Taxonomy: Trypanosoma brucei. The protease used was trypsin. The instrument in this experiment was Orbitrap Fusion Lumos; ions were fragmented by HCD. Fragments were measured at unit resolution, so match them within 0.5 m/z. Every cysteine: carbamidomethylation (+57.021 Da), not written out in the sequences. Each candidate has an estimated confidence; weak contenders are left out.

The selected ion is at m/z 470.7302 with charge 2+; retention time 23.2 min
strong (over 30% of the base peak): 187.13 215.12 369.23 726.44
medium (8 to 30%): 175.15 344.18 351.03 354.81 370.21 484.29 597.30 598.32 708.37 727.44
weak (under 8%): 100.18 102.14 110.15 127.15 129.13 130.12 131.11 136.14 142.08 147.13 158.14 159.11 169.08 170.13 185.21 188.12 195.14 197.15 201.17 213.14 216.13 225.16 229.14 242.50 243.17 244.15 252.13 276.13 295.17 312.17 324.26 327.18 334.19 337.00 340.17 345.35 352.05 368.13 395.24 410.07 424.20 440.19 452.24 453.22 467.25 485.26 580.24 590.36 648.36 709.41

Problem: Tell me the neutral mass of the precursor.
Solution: By the relation M = (m/z − 1.00728) × 2, M is 939.446 Da.

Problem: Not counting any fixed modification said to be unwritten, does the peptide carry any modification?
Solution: No, none.

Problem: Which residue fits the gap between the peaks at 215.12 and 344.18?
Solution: gap=129.06; residue=glutamate (E); residue mass=129.04

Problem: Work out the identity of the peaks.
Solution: {"y1 +R": 175.15, "y2 +H": 312.17, "y3 +G": 369.23, "y4 +D": 484.29, "y5 +I": 597.30, "y6 +E": 726.44, "b2 +DV": 215.12, "b3 +E": 344.18, "y1-NH3": 158.14, "y2-NH3": 295.17, "y4-NH3": 467.25, "y6-H2O": 708.37, "y6-H2O++": 354.81, "b2-H2O": 197.15, "a2": 187.13, "imm. H": 110.15, "y3 isotope": 370.21, "y4 isotope": 485.26, "y5 isotope": 598.32, "y6 isotope": 727.44}

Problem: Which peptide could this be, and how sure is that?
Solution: DVEIDGHR 0.99

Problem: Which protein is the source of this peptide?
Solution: Enoyl-CoA hydratase/isomerase domain-containing protein (Tb11.01.1910, Q383R4), residues 899 to 906.

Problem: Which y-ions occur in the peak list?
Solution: y1, y2, y3, y4, y5 and y6.

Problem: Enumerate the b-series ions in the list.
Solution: b2 and b3.